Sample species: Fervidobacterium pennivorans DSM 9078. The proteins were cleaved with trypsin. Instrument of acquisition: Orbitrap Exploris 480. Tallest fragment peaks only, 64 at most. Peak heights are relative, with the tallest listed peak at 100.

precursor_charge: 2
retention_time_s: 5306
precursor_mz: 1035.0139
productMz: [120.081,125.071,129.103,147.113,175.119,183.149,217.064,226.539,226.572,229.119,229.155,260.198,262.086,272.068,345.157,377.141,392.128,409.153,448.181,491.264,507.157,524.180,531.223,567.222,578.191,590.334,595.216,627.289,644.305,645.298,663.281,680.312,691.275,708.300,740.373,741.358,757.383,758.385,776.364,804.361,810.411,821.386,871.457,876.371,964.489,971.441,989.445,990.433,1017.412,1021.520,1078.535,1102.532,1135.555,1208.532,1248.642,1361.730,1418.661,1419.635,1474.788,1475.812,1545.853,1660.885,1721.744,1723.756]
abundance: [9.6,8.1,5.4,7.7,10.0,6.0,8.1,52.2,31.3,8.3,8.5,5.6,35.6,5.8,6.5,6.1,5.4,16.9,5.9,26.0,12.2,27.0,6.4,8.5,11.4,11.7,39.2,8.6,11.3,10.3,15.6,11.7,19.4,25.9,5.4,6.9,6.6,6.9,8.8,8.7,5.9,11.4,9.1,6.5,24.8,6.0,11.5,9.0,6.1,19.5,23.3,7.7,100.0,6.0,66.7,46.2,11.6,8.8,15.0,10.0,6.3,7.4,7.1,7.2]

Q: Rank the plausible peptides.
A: M(+15.99)NFDAIIIGGGPGGYVC(+57.02)AIK
How sure: 99%

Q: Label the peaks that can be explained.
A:
| m/z | ion |
|---|---|
| 147.113 | y1 |
| 260.198 | y2 |
| 491.264 | y4 |
| 590.334 | y5 |
| 810.411 | y7 |
| 964.489 | y9 |
| 1021.520 | y10 |
| 1078.535 | y11 |
| 1135.555 | y12 |
| 1248.642 | y13 |
| 1361.730 | y14 |
| 1474.788 | y15 |
| 1545.853 | y16 |
| 1660.885 | y17 |
| 262.086 | b2 |
| 409.153 | b3 |
| 524.180 | b4 |
| 595.216 | b5 |
| 708.300 | b6 |
| 821.386 | b7 |
| 129.103 | y1-H2O |
| 345.157 | b3-CH4SO |
| 392.128 | b3-NH3 |
| 507.157 | b4-NH3 |
| 531.223 | b5-CH4SO |
| 578.191 | b5-NH3 |
| 644.305 | b6-CH4SO |
| 691.275 | b6-NH3 |
| 757.383 | b7-CH4SO |
| 804.361 | b7-NH3 |
| 1721.744 | b17-NH3 |
| 567.222 | a5 |
| 680.312 | a6 |
| 448.181 | internal-NFDA |
| 120.081 | imm. F |

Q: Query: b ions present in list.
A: b2, b3, b4, b5, b6 and b7.

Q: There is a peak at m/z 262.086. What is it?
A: Identity of m/z 262.086: b2 - the first 2 residues (MN), charge 1+.

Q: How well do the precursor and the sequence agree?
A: Referenced to the computed m/z of 1035.0134, the error is +0.5 ppm.

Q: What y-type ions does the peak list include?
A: y1, y2, y4, y5, y7, y9, y10, y11, y12, y13, y14, y15, y16 and y17.